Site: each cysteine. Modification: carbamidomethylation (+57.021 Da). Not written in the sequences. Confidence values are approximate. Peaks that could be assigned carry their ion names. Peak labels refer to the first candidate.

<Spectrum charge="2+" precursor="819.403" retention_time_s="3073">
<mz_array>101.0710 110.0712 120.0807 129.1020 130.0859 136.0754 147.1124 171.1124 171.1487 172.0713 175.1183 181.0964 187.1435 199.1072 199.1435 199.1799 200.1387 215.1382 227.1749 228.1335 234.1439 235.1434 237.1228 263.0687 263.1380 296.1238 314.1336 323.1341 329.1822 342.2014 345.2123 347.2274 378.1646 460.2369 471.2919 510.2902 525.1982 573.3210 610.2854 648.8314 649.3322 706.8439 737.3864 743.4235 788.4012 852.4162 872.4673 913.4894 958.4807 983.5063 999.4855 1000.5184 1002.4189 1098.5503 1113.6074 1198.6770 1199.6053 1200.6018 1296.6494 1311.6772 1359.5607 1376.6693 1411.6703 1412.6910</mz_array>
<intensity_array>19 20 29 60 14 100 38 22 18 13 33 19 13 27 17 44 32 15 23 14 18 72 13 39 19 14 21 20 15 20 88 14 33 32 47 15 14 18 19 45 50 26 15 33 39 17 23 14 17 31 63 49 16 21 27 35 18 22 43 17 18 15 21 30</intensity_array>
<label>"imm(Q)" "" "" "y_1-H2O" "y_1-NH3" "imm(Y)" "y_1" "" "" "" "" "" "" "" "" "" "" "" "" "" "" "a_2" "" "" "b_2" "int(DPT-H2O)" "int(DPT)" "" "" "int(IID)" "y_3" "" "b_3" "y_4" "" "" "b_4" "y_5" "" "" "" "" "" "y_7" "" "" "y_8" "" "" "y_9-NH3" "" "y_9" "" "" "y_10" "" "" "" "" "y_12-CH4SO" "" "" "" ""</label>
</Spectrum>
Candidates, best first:
  YVDM[Oxidation]IQEGIIDPTK: fairly confident, 90%
Modified residues: oxidation on M4; Chemical formula: C72H116N16O25S; Intensity explained: 41%; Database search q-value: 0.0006; Observed mass: 1636.791 Da; Order taken from the database: Y1-V2, G8-I9, P12-T13

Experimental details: Origin (species): Actinia fragacea. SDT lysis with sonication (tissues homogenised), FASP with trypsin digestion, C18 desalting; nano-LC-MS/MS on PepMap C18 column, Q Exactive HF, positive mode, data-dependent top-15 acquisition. Recorded for this sample: material: nematocysts; extract: SDT buffer protein extract, trypsin digest. The proteins underwent trypsin digestion. The spectra were recorded on Q Exactive HF.